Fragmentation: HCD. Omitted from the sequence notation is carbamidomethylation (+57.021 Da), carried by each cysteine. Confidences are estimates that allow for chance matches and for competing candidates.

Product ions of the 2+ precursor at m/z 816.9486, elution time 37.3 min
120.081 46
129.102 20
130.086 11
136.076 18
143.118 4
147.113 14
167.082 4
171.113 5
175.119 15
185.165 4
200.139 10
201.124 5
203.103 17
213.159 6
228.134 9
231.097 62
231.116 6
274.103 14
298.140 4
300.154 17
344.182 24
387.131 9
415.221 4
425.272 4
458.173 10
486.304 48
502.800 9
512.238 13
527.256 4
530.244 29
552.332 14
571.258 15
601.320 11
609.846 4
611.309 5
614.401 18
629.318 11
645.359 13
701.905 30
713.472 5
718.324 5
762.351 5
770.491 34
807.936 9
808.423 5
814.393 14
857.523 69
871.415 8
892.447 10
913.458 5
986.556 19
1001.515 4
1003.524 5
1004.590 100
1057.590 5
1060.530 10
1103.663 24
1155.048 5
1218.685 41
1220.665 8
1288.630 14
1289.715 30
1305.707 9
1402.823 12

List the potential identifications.
1. TELADVFSGVKPLTR [confident]

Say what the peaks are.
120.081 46 immonium F
129.102 20 ?
130.086 11 ?
136.076 18 ?
143.118 4 ?
147.113 14 ?
167.082 4 ?
171.113 5 ?
175.119 15 y1
185.165 4 ?
200.139 10 ?
201.124 5 ?
203.103 17 a2
213.159 6 ?
228.134 9 ?
231.097 62 b2
231.116 6 ?
274.103 14 ?
298.140 4 ?
300.154 17 internal LAD
344.182 24 b3
387.131 9 ?
415.221 4 b4
425.272 4 ?
458.173 10 ?
486.304 48 y4
502.800 9 y9^2+
512.238 13 b5-18
527.256 4 ?
530.244 29 b5
552.332 14 y10^2+
571.258 15 ?
601.320 11 a6
609.846 4 y11^2+
611.309 5 b6-18
614.401 18 y5
629.318 11 b6
645.359 13 y12^2+
701.905 30 y13^2+
713.472 5 y6
718.324 5 ?
762.351 5 ?
770.491 34 y7
807.936 9 prec-18^2+
808.423 5 ?
814.393 14 ?
857.523 69 y8
871.415 8 ?
892.447 10 ?
913.458 5 ?
986.556 19 ?
1001.515 4 ?
1003.524 5 ?
1004.590 100 y9
1057.590 5 ?
1060.530 10 ?
1103.663 24 y10
1155.048 5 ?
1218.685 41 y11
1220.665 8 ?
1288.630 14 ?
1289.715 30 y12
1305.707 9 ?
1402.823 12 y13

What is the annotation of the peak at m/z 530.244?
The m/z 530.244 peak is b5, meaning the first 5 residues (TELAD), charge 1+.

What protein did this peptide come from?
WASH complex subunit 5 (WASHC5, Q12768), residues 451 to 465.

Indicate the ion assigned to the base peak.
The ion y9 accounts for m/z 1004.590: the last 9 residues (FSGVKPLTR), charge 1+.

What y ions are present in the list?
y1, y4, y5, y6, y7, y8, y9, y10, y11, y12 and y13.